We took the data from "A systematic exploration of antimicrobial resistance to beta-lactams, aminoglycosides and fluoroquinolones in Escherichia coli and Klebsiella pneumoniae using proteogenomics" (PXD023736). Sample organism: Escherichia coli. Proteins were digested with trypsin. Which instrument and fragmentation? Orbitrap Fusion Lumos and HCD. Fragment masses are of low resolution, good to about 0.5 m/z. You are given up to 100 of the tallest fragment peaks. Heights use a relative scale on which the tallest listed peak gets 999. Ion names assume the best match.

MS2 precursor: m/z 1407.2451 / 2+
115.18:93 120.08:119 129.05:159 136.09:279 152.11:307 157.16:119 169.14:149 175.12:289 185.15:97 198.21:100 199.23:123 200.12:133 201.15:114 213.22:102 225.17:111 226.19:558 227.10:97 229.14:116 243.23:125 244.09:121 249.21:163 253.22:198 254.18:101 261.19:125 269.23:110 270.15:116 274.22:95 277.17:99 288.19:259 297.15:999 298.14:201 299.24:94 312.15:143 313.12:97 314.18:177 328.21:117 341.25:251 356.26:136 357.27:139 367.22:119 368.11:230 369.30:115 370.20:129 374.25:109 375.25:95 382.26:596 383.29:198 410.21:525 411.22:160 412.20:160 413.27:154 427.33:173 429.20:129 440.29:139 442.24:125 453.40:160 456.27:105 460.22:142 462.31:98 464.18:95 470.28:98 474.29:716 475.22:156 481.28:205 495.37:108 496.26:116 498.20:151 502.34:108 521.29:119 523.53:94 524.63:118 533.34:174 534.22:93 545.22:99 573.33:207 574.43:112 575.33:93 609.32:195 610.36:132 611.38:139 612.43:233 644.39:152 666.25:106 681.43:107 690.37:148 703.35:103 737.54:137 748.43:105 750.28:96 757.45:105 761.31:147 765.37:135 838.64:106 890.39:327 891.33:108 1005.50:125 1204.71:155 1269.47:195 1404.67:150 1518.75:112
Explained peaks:
y1+ +R: 175.12
y2+ +I: 288.19
y4+ +GE: 474.29
y6+ +TD: 690.37
y7+ +A: 761.31
y8+ +E: 890.39
y9+ +D: 1005.50
y11+ +AK: 1204.71
y13+ +AE: 1404.67
b2+ +YI: 277.17
b3+ +P: 374.25
b4+ +Q: 502.34
b5+ +A: 573.33
b7+ +IA: 757.45
y1-H2O+: 157.16
y2-H2O+: 270.15
y4-H2O+: 456.27
b3-H2O+: 356.26
a2+: 249.21
a5+: 545.22
y4+ 13C: 475.22
y8+ 13C: 891.33
Possible peptides:
1) YIPQAIAQGVAAIIAEAKDEATDGEIR [0.99]
Formula: C123H201N33O42; Theoretical neutral mass: 2812.4607 Da; Share of listed intensity explained: 24%; Backbone bonds with an ion: 14 of 26; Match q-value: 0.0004; Protein: UDP-N-acetylmuramoyl-L-alanyl-D-glutamate--2,6-diaminopimelate ligase (murE, P22188); Order not fixed by the main ion series: Y1-I2, I6-A7, Q8-I14, A15-E16, A17-K18, T22-D23, G24-E25